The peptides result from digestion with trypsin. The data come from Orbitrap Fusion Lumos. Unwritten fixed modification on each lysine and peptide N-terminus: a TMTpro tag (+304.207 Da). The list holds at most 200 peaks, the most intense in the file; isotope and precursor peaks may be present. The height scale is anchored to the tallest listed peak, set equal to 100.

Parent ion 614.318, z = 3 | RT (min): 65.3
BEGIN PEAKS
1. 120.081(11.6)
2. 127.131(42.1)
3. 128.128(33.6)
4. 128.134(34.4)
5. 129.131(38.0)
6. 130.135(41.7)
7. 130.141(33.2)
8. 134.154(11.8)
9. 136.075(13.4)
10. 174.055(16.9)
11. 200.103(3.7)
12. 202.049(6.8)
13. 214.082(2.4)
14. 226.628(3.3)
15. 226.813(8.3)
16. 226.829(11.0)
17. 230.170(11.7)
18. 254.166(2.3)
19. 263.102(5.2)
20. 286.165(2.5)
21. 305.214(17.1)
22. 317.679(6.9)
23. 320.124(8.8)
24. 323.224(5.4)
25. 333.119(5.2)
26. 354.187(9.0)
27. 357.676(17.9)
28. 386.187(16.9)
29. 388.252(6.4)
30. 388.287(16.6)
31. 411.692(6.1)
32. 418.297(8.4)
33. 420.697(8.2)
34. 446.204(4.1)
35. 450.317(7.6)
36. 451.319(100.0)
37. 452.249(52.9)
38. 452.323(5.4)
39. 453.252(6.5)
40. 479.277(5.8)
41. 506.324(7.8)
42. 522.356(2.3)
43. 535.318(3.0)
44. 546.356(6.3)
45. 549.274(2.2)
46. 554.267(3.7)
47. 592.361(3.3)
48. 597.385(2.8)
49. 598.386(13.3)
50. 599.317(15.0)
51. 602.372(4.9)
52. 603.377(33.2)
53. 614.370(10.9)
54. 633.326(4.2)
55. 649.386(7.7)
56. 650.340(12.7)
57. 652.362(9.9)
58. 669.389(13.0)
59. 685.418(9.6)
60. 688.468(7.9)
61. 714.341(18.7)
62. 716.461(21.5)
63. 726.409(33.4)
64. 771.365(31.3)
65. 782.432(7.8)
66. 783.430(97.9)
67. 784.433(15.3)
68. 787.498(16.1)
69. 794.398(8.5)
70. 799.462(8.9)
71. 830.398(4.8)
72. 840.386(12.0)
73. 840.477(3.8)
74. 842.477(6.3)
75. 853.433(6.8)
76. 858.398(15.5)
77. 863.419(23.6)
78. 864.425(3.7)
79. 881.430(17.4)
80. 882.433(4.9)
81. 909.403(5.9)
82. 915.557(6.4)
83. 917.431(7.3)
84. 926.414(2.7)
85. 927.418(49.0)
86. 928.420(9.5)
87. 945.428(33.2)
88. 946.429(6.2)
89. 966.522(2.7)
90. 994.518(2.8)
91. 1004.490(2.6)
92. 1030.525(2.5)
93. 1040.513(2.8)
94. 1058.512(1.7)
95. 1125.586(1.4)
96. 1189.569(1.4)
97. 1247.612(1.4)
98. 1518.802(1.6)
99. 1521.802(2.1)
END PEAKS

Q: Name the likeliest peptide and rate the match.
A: {"M[+15.9949]FDGSSIGGW[+31.9898]K": 0.90}

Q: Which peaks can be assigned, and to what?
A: 120.081: imm. F, 127.131: tag reporter, 128.128: tag reporter, 128.134: tag reporter, 129.131: tag reporter, 130.135: tag reporter, 130.141: tag reporter, 134.154: tag reporter, 263.102: int(FD), 305.214: intact tag, 320.124: int(FDG), 333.119: int(GGW[+31.9898]), 446.204: int(IGGW[+31.9898]), 451.319: y1, 452.249: b1, 452.323: y1 13C, 453.252: b1 13C, 535.318: b2-CH4SO, 599.317: b2, 652.362: y2-NH3, 669.389: y2, 714.341: b3, 726.409: y3, 771.365: b4, 783.430: y4, 784.433: y4 13C, 794.398: b5-CH4SO, 830.398: a5, 840.386: b5-H2O, 858.398: b5, 881.430: b6-CH4SO, 882.433: b6-CH4SO 13C, 917.431: a6, 927.418: b6-H2O, 928.420: b6-H2O 13C, 945.428: b6, 946.429: b6 13C, 966.522: y6-NH3, 994.518: b7-CH4SO, 1030.525: a7, 1058.512: b7

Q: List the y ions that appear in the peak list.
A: y1, y2, y3 and y4.

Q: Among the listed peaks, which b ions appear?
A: b1, b2, b3, b4, b5, b6 and b7.